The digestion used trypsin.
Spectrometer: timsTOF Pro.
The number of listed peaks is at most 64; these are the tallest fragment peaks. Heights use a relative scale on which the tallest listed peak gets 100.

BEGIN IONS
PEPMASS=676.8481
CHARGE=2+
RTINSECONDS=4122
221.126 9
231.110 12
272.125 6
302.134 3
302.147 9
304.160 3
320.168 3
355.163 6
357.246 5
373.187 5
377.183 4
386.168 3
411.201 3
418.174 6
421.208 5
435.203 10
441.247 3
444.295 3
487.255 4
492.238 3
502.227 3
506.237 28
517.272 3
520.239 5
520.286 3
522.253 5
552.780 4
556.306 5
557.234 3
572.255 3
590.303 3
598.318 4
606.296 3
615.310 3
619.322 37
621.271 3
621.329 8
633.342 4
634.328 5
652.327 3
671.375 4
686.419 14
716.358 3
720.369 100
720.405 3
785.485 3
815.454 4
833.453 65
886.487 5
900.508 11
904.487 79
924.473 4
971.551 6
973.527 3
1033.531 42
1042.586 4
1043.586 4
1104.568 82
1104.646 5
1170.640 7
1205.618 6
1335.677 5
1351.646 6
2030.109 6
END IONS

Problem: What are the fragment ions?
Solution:
* 304.160 = y2
* 435.203 = y3
* 506.237 = y4
* 619.322 = y5
* 720.369 = y6
* 833.453 = y7
* 904.487 = y8
* 1033.531 = y9
* 517.272 = y9²⁺
* 1104.568 = y10
* 1205.618 = y11
* 520.239 = b5
* 418.174 = y3-NH3
* 886.487 = y8-H2O
* 231.110 = b2-H2O
* 302.147 = b3-H2O
* 502.227 = b5-H2O
* 615.310 = b6-H2O
* 716.358 = b7-H2O
* 221.126 = a2
* 272.125 = int(AEA)
* 302.134 = int(TAE)

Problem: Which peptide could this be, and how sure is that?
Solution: FTAEALTLAMER (99%)

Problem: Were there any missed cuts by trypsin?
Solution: No missed sites.

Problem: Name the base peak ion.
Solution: m/z 720.369 is labelled y6, which refers to the last 6 residues (TLAMER), charge 1+.

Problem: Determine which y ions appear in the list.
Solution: y2, y3, y4, y5, y6, y7, y8, y9, y10 and y11.